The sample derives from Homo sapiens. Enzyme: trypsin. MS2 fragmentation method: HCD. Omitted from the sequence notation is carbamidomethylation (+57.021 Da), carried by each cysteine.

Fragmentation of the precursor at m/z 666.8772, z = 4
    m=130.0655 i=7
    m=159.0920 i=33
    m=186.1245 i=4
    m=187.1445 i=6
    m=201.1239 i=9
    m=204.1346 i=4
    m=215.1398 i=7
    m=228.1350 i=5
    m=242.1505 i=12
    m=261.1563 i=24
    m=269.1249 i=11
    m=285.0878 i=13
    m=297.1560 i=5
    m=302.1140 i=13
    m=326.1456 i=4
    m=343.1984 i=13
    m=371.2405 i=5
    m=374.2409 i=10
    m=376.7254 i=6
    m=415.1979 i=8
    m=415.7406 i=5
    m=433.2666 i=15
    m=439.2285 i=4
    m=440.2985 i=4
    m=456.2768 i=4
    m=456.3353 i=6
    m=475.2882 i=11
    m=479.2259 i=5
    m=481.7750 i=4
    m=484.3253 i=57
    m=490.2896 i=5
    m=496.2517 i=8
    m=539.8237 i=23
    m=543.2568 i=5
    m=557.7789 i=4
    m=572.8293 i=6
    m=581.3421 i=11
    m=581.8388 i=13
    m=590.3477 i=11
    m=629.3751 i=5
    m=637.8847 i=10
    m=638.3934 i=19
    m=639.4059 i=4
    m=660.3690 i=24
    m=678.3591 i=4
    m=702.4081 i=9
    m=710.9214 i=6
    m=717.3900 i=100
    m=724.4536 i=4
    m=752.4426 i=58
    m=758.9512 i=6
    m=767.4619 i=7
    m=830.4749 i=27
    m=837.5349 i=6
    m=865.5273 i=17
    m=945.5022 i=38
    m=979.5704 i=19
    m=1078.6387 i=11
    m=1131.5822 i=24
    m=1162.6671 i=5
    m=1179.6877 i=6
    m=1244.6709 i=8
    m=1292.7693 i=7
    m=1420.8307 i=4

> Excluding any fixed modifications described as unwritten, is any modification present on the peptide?
None.

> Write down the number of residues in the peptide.
It contains 25 residues.

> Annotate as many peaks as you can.
717.39 (y8); 752.44 (b7); 484.33 (b4); 945.50 (y10); 159.09 (imm(W)); 830.47 (y9); 261.16 (y3); 1131.58 (y11); 660.37 (y7); 539.82 (b10^2); 979.57 (b9); 638.39 (b6); 865.53 (b8); 433.27 (b8^2); 302.11 (int(WD)); 343.20 (int(TLQ)); 581.84 (b11-17^2); 242.15 (int(LQ)); 269.12 (int(PGN)); 1078.64 (b10); 475.29 (y5); 581.34 (b11-18^2); 590.35 (b11^2); 374.24 (y4); 637.88 (b12-18^2); 702.41 (b13-17^2); 201.12 (int(VT)); 415.20 (int(IWD)); 496.25 (int(PGNLN)); 1244.67 (y12); 767.46 (b14^2); 215.14 (int(IT)); 1292.77 (b12); 758.95 (b14-17^2); 710.92 (b13^2); 1179.69 (b11); 376.73 (b7^2); 837.53 (a8); 187.14 (int(IT-28)); 371.24 (b3); 415.74 (y9^2); 490.29 (b9^2); 1162.67 (b11-17); 228.14 (int(NL)); 543.26 (int(QIWD)); 481.78 (b9-17^2); 204.13 (y2); 186.12 (b3^2); 1420.83 (b13); 678.36 (y13-17^2); 557.78 (y11-17^2)

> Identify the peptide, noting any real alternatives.
#1 RITLPGNLNVTLQIWDIGGQTIGGK (99%)